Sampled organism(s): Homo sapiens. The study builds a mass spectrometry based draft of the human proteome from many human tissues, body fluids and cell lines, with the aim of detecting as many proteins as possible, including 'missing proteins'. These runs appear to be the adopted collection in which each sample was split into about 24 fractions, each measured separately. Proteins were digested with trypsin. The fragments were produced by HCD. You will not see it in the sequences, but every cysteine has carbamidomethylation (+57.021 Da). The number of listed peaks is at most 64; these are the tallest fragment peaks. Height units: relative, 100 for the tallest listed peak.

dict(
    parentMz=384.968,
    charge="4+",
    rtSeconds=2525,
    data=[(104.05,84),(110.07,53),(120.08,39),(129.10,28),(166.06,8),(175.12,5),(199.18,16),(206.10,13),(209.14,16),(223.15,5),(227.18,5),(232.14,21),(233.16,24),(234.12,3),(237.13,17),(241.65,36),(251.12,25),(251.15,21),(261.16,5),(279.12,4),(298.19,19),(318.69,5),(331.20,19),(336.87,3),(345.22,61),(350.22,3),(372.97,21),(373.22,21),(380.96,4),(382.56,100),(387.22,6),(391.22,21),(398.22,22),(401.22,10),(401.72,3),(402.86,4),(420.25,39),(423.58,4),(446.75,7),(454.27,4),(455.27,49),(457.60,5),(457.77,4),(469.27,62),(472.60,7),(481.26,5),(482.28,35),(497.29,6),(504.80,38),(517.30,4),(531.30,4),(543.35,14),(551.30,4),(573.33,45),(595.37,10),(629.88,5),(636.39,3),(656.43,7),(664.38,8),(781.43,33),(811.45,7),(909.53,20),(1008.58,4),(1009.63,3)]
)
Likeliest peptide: MFLHVKGEIHLGR [99%]
Mods: none | Chemical formula: C70H113N21O16S | Theoretical neutral mass: 1535.8395 Da | Matched intensity: 78% | Source protein: Complement component C9 (C9, P02748) | Residues: 293-305 | Taxon: Homo sapiens | Precursor neutral mass: 1535.843 Da | Order not shown by the fragments: G7-E8
Fragment assignments: imm. M (104.05), imm. H (110.07), imm. F (120.08), y1+ (175.12), internal HV-CO (209.14), internal LH-CO (223.15), y2+ (232.14), internal FL-CO (233.16), internal HV (237.13), y4++ (241.65), a2+ (251.12), internal LH (251.15), internal FL (261.16), b2+ (279.12), y5++ (298.19), y9+++ (336.87), y3+ (345.22), internal LHV (350.22), y10+++ (382.56), y7++ (391.22), b10+++ (398.22), y11+++ (420.25), y8-NH3++ (446.75), y8++ (455.27), y12+++ (469.27), y4+ (482.28), y9++ (504.80), y10++ (573.33), y5+ (595.37), y11++ (629.88), y7+ (781.43), y8+ (909.53)